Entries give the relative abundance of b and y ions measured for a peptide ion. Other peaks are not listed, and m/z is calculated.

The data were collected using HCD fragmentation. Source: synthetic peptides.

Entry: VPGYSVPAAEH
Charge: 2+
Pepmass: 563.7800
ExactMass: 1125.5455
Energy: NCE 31
msms:
  - [156.077, 80, "y1"]
  - [197.128, 12, "b2"]
  - [254.150, 6, "b3"]
  - [285.119, 8, "y2"]
  - [356.156, 7, "y3"]
  - [417.213, 5, "b4"]
  - [427.194, 5, "y4"]
  - [504.245, 12, "b5"]
  - [514.246, 100, "y10++"]
  - [524.246, 73, "y5"]
  - [603.314, 3, "b6"]
  - [623.315, 11, "y6"]
  - [710.347, 24, "y7"]
  - [842.441, 2, "b9"]
  - [873.410, 10, "y8"]
  - [930.432, 25, "y9"]
  - [1027.484, 4, "y10"]

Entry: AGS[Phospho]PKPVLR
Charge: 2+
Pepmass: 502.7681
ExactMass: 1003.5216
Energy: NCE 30
msms:
  - [129.066, 1, "b2"]
  - [175.119, 14, "y1"]
  - [242.666, 1, "y4++"]
  - [288.203, 2, "y2"]
  - [296.064, 8, "b3"]
  - [306.713, 2, "y5++"]
  - [355.240, 56, "y6++"]
  - [438.739, 3, "y7++"]
  - [467.250, 2, "y8++"]
  - [484.324, 100, "y4"]
  - [521.212, 1, "b5"]
  - [612.419, 9, "y5"]
  - [709.472, 44, "y6"]

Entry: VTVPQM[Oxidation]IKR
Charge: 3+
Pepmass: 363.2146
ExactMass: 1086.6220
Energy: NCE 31
msms:
  - [175.119, 26, "y1"]
  - [201.123, 23, "b2"]
  - [303.214, 4, "y2"]
  - [346.200, 5, "y5++"]
  - [394.726, 100, "y6++"]
  - [416.298, 8, "y3"]
  - [444.260, 3, "y7++"]
  - [563.333, 18, "y4"]
  - [691.392, 20, "y5"]
  - [788.445, 33, "y6"]

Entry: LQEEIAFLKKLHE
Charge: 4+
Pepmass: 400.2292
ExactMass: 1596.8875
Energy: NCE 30
msms:
  - [148.060, 11, "y1"]
  - [242.150, 54, "b2"]
  - [285.119, 31, "y2"]
  - [305.520, 2, "y7+++"]
  - [327.700, 8, "y5++"]
  - [329.199, 2, "y8+++"]
  - [371.193, 33, "b3"]
  - [384.242, 41, "y6++"]
  - [398.203, 11, "y3"]
  - [457.777, 57, "y7++"]
  - [484.285, 8, "b12+++"]
  - [493.295, 100, "y8++"]
  - [500.235, 36, "b4"]
  - [526.298, 20, "y4"]
  - [549.837, 17, "y9++"]
  - [613.319, 4, "b5"]
  - [654.393, 36, "y5"]
  - [767.477, 24, "y6"]
  - [914.546, 2, "y7"]